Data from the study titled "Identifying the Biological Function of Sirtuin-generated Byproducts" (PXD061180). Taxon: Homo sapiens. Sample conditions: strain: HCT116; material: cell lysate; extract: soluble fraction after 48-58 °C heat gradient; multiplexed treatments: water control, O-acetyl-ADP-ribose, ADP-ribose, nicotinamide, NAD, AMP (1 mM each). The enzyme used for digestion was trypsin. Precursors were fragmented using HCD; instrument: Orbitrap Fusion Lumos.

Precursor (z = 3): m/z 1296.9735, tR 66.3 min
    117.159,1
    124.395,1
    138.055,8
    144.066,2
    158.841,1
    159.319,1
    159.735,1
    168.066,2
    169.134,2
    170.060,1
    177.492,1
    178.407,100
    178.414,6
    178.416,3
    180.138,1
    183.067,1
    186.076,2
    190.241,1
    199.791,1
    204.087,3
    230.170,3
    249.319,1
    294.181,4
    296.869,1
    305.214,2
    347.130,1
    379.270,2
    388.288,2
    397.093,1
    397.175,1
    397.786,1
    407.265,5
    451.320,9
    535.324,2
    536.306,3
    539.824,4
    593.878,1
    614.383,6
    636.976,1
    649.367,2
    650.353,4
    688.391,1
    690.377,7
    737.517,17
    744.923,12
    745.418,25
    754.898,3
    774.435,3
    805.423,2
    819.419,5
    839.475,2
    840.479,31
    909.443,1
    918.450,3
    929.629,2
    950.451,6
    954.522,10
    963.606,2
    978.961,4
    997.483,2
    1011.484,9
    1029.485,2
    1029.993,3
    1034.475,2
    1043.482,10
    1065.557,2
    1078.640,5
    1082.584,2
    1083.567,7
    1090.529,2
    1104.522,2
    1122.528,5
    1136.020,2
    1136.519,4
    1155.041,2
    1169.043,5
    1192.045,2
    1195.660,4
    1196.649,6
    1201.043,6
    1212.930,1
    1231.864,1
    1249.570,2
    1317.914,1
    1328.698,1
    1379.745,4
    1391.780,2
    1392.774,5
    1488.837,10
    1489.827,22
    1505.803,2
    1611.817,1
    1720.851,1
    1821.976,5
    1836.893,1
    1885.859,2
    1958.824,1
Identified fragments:
451.320	y1 +K[+304.2071]
614.383	y2 +Y
840.479	y4 +PE
954.522	y5 +N
1082.584	y6 +Q
1195.660	y7 +I
1391.780	y9 +PV
1488.837	y10 +P
744.923	y10++
737.517	b1 +[+304.2071]-K[+304.2071]
963.606	b3 +PE
1078.640	b4 +D
539.824	b4++
1379.745	b6 +WD
690.377	b6++
754.898	b7++ +E
819.419	b8++ +E
950.451	b10++ +M[+15.9949]D
978.961	b11++ +G
1043.482	b12++ +E
1136.519	b13++ +W
1201.043	b14++ +E
1249.570	b15++ +P
1065.557	y6-NH3
1034.475	b12-H2O++
1192.045	b14-H2O++
294.181	PPV internal
407.265	PPVI internal
535.324	PPVIQ internal
649.367	PPVIQN internal
305.214	whole tag
Peptide matches:
- [+304.2071]-K[+304.2071]PEDWDEEM[+15.9949]DGEWEPPVIQNPEYK[+304.2071] [confident]
PTMs: a TMTpro tag on the N-terminus, a TMTpro tag on K1, oxidation on M9 and a TMTpro tag on K24
Elemental formula: C156[13C]21H261N33[15N]6O56S
Monoisotopic mass: 3887.9022 Da
Precursor error: -0.9 ppm
Bond coverage: 18 of 23
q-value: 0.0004
Precursor neutral mass: 3887.899 Da